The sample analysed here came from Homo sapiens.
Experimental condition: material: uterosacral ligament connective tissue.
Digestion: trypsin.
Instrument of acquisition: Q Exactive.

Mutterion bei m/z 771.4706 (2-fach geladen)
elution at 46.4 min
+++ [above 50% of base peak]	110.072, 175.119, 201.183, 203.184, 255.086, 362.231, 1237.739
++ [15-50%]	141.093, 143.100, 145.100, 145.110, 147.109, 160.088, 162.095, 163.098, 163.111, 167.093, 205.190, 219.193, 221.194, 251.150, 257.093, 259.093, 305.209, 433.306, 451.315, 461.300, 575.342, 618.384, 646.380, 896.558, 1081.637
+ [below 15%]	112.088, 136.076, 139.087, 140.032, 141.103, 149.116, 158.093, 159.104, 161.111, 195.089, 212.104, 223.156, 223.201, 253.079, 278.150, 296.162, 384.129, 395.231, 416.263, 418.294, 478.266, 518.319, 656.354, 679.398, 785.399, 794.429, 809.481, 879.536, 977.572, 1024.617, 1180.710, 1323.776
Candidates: {"[+304.2054]-GVGGAPPTVTLLR": "99%"}
Calculated mass: 1540.9244 Da
Precursor error: +1.5 ppm
Cleavages seen: 6 of 12
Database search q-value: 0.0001
Neutral mass: 1540.927 Da
What each peak is: 362.23 b1; 175.12 y1; 646.38 b5; 1081.64 y11; 896.56 y8; 433.31 a2; 575.34 b4; 461.30 b2; 618.38 a5; 158.09 y1-NH3; 1180.71 y12; 879.54 y8-NH3; 278.15 internal PPT-H2O; 518.32 b3; 1024.62 y10; 395.23 internal PPTV; 112.09 immonium R-NH3; 296.16 internal PPT